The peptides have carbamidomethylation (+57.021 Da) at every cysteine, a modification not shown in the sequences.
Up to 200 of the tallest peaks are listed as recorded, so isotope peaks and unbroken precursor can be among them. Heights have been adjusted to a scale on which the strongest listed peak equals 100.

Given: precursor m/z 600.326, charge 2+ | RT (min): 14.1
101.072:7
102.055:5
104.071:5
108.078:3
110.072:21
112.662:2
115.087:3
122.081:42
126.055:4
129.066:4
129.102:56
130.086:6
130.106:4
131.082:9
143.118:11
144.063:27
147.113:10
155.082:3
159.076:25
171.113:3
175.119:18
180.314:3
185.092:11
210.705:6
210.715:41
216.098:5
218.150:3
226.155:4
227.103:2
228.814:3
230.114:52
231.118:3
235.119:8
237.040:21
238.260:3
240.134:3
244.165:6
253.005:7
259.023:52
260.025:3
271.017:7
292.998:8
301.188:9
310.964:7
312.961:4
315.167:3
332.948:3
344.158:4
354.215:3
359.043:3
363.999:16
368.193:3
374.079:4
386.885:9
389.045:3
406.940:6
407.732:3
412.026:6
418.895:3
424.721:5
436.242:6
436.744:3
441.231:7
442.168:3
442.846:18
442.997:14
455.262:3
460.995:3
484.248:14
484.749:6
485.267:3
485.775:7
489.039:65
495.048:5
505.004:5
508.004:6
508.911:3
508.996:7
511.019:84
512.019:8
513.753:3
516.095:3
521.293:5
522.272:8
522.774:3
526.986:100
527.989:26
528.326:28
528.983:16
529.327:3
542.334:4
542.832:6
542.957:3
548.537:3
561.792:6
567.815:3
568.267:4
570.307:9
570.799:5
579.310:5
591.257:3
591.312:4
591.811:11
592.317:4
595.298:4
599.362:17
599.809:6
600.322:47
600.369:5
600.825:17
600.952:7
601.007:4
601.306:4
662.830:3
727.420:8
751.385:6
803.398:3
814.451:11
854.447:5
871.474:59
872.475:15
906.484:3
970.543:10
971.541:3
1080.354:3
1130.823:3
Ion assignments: y9 871.474, b3 230.114, y5 528.326, b2 159.076, y1 175.119, y9 iso1 872.475, prec-NH3(2+) 591.811, y8 814.451, y10 970.543, a2 131.082, y7 727.420, Imm-Q 101.072, y10(2+) 485.775, y9(2+) 436.242, y11(2+) 521.293, y9-NH3 854.447, int(GSQA) 344.158, prec-NH3(2+) iso1 592.317, y5 iso1 529.327, y8(2+) 407.732, y9(2+) iso1 436.744, y10 iso1 971.541, int(APA) 240.134, int(AVGS) 315.167, b5-H2O 368.193, int(PAGK) 354.215, b3 iso1 231.118
Call: SAAVGSQAPAGKR [very high]
Modifications: none
Formula: C49H86N18O17
Calculated mass: 1198.6418 Da
Matched intensity: 22%
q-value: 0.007
Source protein: Uncharacterized protein (BOX15_Mlig033986g1, A0A267DPB3)
Position in protein: 8-20
Protein's organism: Macrostomum lignano
Measured neutral mass: 1198.637 Da
Residues the ladder does not order: S1-A2, Q7-A8, P9-K12

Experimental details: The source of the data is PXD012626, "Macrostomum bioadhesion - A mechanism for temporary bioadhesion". The analysed material came from Macrostomum lignano. The proteins underwent trypsin digestion. Which instrument and fragmentation? Q Exactive and HCD.